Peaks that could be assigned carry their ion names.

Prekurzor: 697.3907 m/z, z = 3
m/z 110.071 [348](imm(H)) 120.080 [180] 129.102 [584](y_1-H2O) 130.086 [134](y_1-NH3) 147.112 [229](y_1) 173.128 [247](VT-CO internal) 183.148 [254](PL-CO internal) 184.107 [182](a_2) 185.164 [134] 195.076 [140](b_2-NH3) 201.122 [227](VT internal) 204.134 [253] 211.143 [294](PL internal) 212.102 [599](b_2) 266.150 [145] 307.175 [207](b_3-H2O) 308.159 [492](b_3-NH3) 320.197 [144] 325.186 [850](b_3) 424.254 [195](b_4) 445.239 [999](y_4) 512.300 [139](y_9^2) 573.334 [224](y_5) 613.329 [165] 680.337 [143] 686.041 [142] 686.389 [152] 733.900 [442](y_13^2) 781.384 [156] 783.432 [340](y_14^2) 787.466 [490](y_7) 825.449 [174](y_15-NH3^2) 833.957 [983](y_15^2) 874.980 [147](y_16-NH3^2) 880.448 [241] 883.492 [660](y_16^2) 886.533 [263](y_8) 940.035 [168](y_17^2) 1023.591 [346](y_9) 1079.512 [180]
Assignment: NPLVTVSDLQHVTLKPNSK - high, 99%
Molecular formula: C92H156N26O29
Precursor error: -1.4 ppm
Cleavages seen: 11 of 18
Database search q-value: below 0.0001
Protein: Proline-rich protein 11 (PRR11, Q96HE9)
Protein positions: 257-275
Order not shown by the fragments: N1-P2, S7-Q10, T13-L14, P16-S18

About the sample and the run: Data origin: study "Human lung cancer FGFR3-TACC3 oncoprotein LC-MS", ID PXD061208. The sample under study is from Homo sapiens. Recorded for this sample: strain: A549; material: cell lysate immunoprecipitate; genotype: FGFR3 overexpression; extract: anti-FLAG immunoprecipitation. Digestion protease: trypsin. Recorded with HCD fragmentation (instrument: Orbitrap Exploris 480).